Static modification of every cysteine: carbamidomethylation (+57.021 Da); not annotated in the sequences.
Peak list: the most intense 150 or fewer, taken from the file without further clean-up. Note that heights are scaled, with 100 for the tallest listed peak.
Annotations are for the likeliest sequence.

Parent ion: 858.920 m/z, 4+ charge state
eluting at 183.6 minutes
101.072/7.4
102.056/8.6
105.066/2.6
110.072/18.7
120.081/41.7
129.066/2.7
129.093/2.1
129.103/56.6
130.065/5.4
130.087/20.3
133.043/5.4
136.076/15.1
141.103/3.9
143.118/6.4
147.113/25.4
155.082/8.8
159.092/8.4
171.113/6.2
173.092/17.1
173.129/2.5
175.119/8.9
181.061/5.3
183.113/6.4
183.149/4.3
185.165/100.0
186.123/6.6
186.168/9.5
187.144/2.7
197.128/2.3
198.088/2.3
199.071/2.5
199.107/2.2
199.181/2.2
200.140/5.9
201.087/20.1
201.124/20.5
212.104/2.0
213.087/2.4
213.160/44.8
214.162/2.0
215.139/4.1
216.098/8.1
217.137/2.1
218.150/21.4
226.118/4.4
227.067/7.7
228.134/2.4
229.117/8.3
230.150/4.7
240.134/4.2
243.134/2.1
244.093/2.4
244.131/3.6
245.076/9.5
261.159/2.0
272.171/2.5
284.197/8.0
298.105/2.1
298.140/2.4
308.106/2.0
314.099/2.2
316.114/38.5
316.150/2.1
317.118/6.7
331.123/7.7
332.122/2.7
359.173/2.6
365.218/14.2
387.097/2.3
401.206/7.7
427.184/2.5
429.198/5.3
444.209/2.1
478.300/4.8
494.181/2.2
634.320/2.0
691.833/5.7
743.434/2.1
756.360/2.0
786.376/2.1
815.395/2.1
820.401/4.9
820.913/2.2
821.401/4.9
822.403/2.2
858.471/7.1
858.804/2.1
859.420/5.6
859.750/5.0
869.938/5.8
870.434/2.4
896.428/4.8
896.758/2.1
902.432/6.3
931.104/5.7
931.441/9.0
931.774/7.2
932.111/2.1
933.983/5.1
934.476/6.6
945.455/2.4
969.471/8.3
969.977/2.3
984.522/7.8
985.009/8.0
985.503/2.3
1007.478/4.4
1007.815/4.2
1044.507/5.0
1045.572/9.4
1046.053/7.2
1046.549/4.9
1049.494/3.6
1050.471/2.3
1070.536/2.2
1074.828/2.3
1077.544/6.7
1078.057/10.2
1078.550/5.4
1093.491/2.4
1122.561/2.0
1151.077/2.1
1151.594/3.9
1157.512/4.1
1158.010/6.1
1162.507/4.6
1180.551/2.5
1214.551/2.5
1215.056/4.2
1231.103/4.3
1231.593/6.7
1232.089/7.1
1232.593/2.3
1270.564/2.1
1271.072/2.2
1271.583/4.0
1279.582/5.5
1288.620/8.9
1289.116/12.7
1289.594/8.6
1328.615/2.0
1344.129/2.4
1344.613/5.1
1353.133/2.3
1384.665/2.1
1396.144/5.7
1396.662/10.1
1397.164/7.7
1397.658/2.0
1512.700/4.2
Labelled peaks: 147.11 = y1 +K, 218.15 = y2 +A, 365.22 = y3 +F, 183.11 = y3(2+), 478.30 = y4 +L, 634.32 = y10(2+), 691.83 = y11(2+) +D, 756.36 = y12(2+) +E, 820.40 = y13(2+) +K, 869.94 = y14(2+) +V, 933.98 = y15(2+) +K, 984.52 = y16(2+) +T, 1077.54 = y17(2+) +W, 1151.08 = y18(2+) +F, 1231.10 = y19(2+) +C, 1288.62 = y20(2+) +D, 1396.14 = y22(2+) +SQ, 931.10 = y22(3+), 213.16 = b2 +LV, 284.20 = b3 +A, 129.10 = y1-H2O, 130.09 = y1-NH3, 200.14 = y2-H2O, 201.12 = y2-NH3, 1344.13 = y21-NH3(2+), 185.17 = a2, 143.12 = internal VA-CO, 171.11 = internal VA, 173.09 = internal AE-CO, 198.09 = internal SQ-H2O, 201.09 = internal AE, 215.14 = internal EL-CO, 216.10 = internal SQ, 227.07 = internal ED-H2O, 229.12 = internal DL, 230.15 = internal TK, 243.13 = internal EL, 244.09 = internal QD, 245.08 = internal ED, 261.16 = internal LF, 298.11 = internal AED-H2O, 298.14 = internal DLS-H2O, 308.11 = internal CF, 316.11 = internal AED, 316.15 = internal DLS, 331.12 = internal SQD, 429.20 = internal AEDL, 444.21 = internal DLSQ, 101.07 = imm Q, 102.06 = imm E, 120.08 = imm F, 133.04 = imm C(cam), 159.09 = imm W, 186.17 = a2 iso1, 214.16 = b2 iso1, 317.12 = internal AED iso1, 870.43 = y14(2+) iso1, 931.44 = y22(3+) iso1, 931.77 = y22(3+) iso2, 932.11 = y22(3+) iso3, 1289.12 = y20(2+) iso1
Putative peptide: LVAEDLSQDCFWTKVKEDRFENNELFAK picked at isotope +1
Match probability: 0.90
Molecular formula: C153H231N39O49S; Protein: Protein diaphanous homolog 1 (DIAPH1, O60610); Precursor neutral mass: 3431.651 Da (M+1 peak); Residues the ladder does not order: L1-V2, E4-L6, S7-Q8, R19-E24

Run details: Sample from Homo sapiens. Primary human peripheral blood mononuclear cells were activated inflammatorily, and some were further treated with dexamethasone to study proteome changes caused by inflammation and counter-regulation by the drug. This dataset holds the cytoplasmic protein fractions of stimulated cells from three donors, each measured in several parts with duplicate injections. Experimental condition: material: peripheral blood mononuclear cells; treatment: inflammatory stimulation; extract: cytoplasmic protein fraction; method: Q Exactive, shotgun LC-MS/MS. Protease for the digest: trypsin. The fragmentation method was HCD.